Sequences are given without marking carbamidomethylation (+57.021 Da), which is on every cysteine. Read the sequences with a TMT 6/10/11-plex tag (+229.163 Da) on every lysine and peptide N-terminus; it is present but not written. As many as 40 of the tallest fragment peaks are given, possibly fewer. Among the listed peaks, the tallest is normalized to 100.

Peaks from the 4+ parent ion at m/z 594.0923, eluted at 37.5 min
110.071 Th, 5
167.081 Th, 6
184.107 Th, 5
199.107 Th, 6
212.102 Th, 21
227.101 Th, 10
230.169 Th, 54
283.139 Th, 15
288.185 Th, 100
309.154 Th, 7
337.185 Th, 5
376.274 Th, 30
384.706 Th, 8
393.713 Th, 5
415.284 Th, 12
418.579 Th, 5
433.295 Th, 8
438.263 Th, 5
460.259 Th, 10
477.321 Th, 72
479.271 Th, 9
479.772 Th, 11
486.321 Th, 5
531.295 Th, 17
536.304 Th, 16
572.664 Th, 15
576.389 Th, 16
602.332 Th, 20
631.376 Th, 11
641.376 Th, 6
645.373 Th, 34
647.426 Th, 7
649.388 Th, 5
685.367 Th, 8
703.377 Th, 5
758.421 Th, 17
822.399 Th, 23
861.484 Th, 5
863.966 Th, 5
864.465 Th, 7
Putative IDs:
- TEAATTAGKPEPNAVTK, probability 0.99
PTMs: only the fixed ones | Observed mass: 2372.340 Da | Stretches of unproven order: T1-E2, T6-K9, P10-E11, P12-N13
Ion assignments:
  230.169 intact tag
  283.139 internal PNA
  376.274 y1
  460.259 b2
  477.321 y2
  486.321 internal AGK
  531.295 b3
  576.389 y3
  602.332 b4
  641.376 internal GKPE
  645.373 b9(2+)
  647.426 y4
  685.367 b5-H2O
  703.377 b5
  758.421 b11(2+)
  863.966 b13(2+)
  864.465 b13(2+) iso1

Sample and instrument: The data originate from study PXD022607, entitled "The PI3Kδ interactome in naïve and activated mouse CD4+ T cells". The material is from Mus musculus. Digestion of the proteins employed trypsin. Fragmentation: HCD; instrument: Q Exactive Plus.